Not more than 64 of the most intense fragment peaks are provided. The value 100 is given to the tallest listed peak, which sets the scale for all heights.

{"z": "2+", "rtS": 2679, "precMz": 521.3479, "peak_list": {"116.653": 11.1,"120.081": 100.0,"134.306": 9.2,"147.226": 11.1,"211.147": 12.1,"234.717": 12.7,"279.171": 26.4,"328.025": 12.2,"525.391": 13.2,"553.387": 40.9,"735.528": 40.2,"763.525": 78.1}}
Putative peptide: RVVVVPLFL
Estimated confidence: 0.55
Competing matches: none in contention
Ion assignments:
120.08 Imm-F
763.53 b_7
553.39 b_5
735.53 a_7
279.17 y_2
525.39 a_5

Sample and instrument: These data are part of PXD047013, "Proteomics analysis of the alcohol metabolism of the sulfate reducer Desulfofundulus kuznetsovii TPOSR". The sample is from Desulfofundulus sp. TPOSR. Experimental condition: strain: TPOSR (DSM 110707); genome: GCF_011393055.1; material: cells; treatment: lactate (20 mM) as electron donor; time: mid-exponential phase. Digestion was done with trypsin. Recorded with HCD fragmentation (instrument: Orbitrap Exploris 480).